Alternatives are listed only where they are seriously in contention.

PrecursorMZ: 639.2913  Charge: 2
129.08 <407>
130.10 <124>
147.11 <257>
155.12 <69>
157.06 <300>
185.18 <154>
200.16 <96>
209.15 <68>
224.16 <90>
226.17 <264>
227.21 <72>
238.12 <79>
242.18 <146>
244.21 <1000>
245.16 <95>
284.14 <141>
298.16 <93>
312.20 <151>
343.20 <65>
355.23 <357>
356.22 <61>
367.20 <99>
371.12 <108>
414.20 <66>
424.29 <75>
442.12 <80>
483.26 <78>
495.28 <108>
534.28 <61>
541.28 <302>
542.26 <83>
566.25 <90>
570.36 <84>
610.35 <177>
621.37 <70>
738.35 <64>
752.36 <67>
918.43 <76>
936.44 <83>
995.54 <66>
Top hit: SPGEAKS(+79.97)PAEPK (99%)
Molecular formula: C51H85N14O22P
Theoretical neutral mass: 1276.5700 Da
Precursor mass error: -1.6 ppm
Intensity explained: 67%
Organism: Mus musculus
Observed mass: 1276.568 Da
Labelled peaks: 244.21 is y2, 129.08 is y1-H2O, 541.28 is y5, 157.06 is a2, 226.17 is y2-H2O, 147.11 is y1, 610.35 is y6-H3PO4, 185.18 is b2, 242.18 is b3, 371.12 is b4, 566.25 is b11²⁺, 224.16 is b3-H2O, 570.36 is b6, 542.26 is y5+i, 936.44 is b10-H3PO4, 442.12 is b5, 424.29 is b5-H2O, 414.20 is a5, 995.54 is y10-H3PO4, 343.20 is a4, 738.35 is y7-H3PO4

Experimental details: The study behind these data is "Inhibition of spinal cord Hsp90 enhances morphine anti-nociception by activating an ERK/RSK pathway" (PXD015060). The sample was obtained from Mus musculus. Sample details: material: spinal cord lysate; extract: SDS-PAGE gel slice, in-gel trypsin digest. Measured on Orbitrap Fusion Lumos. Fragment masses are of low resolution, good to about 0.5 m/z.